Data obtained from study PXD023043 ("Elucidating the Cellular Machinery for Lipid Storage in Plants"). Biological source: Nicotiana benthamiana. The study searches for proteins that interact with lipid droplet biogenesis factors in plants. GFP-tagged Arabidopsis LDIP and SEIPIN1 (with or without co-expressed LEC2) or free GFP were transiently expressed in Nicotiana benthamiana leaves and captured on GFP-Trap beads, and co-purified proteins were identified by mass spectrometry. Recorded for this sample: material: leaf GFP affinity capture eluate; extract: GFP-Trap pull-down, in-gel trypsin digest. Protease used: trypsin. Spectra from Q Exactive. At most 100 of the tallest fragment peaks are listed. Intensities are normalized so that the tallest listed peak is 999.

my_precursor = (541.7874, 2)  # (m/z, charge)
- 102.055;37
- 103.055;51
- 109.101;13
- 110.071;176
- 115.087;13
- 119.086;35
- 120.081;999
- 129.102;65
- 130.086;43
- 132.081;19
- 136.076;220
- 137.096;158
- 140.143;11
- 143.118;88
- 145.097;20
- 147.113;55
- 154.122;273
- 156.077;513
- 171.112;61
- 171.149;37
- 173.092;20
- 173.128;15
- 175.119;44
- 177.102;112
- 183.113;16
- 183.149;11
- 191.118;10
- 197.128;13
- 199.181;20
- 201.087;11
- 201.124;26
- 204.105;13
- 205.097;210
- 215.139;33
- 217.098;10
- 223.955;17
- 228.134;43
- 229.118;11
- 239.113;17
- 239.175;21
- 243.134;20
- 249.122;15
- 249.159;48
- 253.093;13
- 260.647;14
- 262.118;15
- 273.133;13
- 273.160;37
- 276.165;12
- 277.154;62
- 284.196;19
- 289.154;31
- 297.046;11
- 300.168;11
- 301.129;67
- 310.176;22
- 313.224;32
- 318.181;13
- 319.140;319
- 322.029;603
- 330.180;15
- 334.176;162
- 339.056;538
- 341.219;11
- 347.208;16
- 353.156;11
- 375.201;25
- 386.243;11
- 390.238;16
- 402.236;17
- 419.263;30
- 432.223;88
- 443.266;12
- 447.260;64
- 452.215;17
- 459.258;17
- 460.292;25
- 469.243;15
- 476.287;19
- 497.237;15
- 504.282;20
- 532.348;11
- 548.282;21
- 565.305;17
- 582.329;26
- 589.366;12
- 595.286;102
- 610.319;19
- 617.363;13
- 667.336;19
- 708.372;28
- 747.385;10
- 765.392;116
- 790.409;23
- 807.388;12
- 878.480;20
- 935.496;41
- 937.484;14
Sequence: FGLGLYLYH (secure)
Mods: none | Molecular formula: C55H75N11O12 | Mass error: +0.5 ppm | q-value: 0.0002 | Precursor neutral mass: 1081.560 Da | Residues whose order the peaks leave open: none
Fragment assignments: immonium H at 110.071, immonium F at 120.081, immonium Y at 136.076, internal-GL-28 at 143.118, y1 at 156.077, internal-GL at 171.112, a2 at 177.102, b2 at 205.097, internal-GLG at 228.134, internal-LY-28 at 249.159, internal-LY at 277.154, internal-LGL at 284.196, b3-18 at 300.168, y2-18 at 301.129, b3 at 318.181, y2 at 319.140, internal-GLY at 334.176, internal-GLGL at 341.219, a4 at 347.208, b4 at 375.201, internal-LYL at 390.238, y3 at 432.223, internal-LGLY at 447.260, y4 at 595.286, y5 at 708.372, y6 at 765.392, y7 at 878.480, y8 at 935.496